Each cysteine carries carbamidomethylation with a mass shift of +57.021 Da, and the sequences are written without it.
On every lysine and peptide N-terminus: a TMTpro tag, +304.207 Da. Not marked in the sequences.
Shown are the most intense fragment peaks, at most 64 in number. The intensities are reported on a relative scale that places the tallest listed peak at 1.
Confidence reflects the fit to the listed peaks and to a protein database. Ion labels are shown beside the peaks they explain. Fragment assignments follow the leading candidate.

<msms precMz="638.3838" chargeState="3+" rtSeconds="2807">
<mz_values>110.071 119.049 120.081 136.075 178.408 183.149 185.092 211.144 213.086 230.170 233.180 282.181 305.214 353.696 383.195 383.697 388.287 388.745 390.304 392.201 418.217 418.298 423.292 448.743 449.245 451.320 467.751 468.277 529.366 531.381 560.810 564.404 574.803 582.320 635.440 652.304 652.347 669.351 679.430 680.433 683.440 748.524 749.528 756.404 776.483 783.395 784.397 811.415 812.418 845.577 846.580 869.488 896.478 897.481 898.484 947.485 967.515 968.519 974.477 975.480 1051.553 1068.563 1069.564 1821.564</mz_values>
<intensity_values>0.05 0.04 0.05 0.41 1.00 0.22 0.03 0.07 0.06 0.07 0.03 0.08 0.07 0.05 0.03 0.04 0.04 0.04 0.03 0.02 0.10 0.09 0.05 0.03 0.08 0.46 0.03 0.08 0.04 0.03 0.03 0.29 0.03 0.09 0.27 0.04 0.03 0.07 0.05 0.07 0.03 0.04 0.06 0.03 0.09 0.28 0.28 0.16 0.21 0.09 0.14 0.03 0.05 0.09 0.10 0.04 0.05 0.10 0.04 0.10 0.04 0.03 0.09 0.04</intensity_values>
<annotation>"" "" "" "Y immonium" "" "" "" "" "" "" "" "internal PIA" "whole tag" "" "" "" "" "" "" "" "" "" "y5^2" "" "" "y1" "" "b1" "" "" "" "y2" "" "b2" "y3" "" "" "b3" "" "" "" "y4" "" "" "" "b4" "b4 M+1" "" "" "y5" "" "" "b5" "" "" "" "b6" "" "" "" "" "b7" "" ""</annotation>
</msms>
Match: YNSNLATPIAIK
Confidence: secure, 99%
Calculated monoisotopic mass: 1912.1279 Da
Intensity explained: 41%
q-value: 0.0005
From protein: Spindle and kinetochore-associated protein 3 (SKA3, Q8IX90)
Residues: 378-389

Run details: The sample originates from Homo sapiens. The digest was prepared with trypsin. Instrument and fragmentation method: Orbitrap Fusion Lumos, HCD.